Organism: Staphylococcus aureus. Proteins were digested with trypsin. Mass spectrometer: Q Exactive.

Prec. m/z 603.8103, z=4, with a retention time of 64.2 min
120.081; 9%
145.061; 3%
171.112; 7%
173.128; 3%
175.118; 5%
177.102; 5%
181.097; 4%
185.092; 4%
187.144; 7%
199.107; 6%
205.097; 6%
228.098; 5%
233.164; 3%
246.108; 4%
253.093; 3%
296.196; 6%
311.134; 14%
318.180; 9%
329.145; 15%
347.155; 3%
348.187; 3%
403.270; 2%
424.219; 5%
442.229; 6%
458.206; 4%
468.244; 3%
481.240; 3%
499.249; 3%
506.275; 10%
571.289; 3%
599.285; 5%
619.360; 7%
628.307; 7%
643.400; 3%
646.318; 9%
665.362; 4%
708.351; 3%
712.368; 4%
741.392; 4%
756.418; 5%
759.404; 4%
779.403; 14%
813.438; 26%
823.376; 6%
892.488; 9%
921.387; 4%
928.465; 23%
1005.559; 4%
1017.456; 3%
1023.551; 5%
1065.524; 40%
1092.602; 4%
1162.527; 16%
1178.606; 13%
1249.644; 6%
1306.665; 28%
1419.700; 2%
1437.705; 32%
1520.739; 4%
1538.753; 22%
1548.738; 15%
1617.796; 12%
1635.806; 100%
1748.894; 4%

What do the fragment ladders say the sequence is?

In neutral form, the 4+ precursor at m/z 603.8103 has a mass of 2411.212 Da.

y ladder from the C-terminus, baseline water + proton = 19.018:
y1 175.118: +156.100 = R
y 506.275: +331.157 = a gap, left open
y 619.360: +113.085 = L/I
y 756.418: +137.058 = H
y 813.438: +57.020 = G
y 928.465: +115.027 = D
y 1065.524: +137.059 = H
y 1178.606: +113.082 = L/I
y 1249.644: +71.038 = A
y 1306.665: +57.021 = G
y 1437.705: +131.040 = M
y 1538.753: +101.048 = T
y 1635.806: +97.053 = P
y 1748.894: +113.088 = L/I
Last y -> MH+ (whole peptide): 663.33 = a gap, left open

The b series is read from the N-terminus and starts from a proton (1.007):
b2 145.061: +144.054 = a gap consistent with G + S
b3 246.108: +101.047 = T
b4 347.155: +101.047 = T

The complement of y 1748.894 lies 317.18 from b 347.155: a gap, left open

That gives <gap 144.054>TT<gap 317.18>LPTMGALHDGHL<gap 331.157>R; these steps do not settle the rest. Each L may be isoleucine.

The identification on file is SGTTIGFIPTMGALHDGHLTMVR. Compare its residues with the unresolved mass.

SG accounts for the 144.054 gap (calc. 144.053).
IGF accounts for the 317.18 gap (calc. 317.174).
TMV accounts for the 331.157 gap (calc. 331.157).
The peptide's calculated mass is 2411.209 Da.

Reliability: very strong, 99%
Ions assigned: 120.081 = F immonium, 145.061 = b2, 171.112 = IG internal, 175.118 = y1, 177.102 = GF-CO internal, 181.097 = PT-H2O internal, 199.107 = PT internal, 205.097 = GF internal, 228.098 = b3-H2O, 246.108 = b3, 253.093 = HD internal, 318.180 = IGF internal, 329.145 = b4-H2O, 347.155 = b4, 442.229 = b5-H2O, 458.206 = PTMGA internal, 499.249 = b6-H2O, 506.275 = y4, 571.289 = PTMGAL internal, 619.360 = y5, 646.318 = b7-H2O, 756.418 = y6, 759.404 = b8-H2O, 813.438 = y7, 928.465 = y8, 1065.524 = y9, 1178.606 = y10, 1249.644 = y11, 1306.665 = y12, 1419.700 = y13-H2O, 1437.705 = y13, 1520.739 = y14-H2O, 1538.753 = y14, 1617.796 = y15-H2O, 1635.806 = y15, 1748.894 = y16